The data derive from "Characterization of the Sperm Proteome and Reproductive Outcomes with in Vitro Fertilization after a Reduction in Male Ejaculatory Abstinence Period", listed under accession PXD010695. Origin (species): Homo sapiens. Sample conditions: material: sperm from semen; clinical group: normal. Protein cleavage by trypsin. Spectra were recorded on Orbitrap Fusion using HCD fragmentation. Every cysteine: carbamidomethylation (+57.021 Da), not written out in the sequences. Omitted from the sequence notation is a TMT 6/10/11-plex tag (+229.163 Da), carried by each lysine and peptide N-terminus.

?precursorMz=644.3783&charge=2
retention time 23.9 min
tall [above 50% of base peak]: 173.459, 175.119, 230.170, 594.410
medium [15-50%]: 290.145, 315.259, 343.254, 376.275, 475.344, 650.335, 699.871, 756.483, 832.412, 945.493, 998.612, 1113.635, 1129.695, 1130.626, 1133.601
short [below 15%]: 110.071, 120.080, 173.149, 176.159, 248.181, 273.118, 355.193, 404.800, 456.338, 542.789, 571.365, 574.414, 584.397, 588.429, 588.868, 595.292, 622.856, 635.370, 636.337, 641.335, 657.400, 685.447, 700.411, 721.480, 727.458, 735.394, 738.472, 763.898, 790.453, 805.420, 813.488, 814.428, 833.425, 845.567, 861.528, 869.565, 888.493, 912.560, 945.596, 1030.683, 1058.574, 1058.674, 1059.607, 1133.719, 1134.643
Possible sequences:
1. LLGATAIEDR	0.99
PTMs: only the fixed ones; Molecular formula: C53[13C]4H99N14[15N]O18; Theoretical neutral mass: 1286.7397 Da; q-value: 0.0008; Residues the ladder does not order: G3-A4
Fragment assignments: cleaved tag 230.170 | y1 175.119 | b1 343.254 | y9 945.493 | y2 290.145 | b9 1113.635 | a1 315.259 | b6 756.483 | y8 832.412 | b8 998.612 | b5 685.447 | b2 456.338 | b7 869.565 | b4 584.397 | precursor-H2O²⁺ 635.370 | b6-H2O 738.472 | y2-NH3 273.118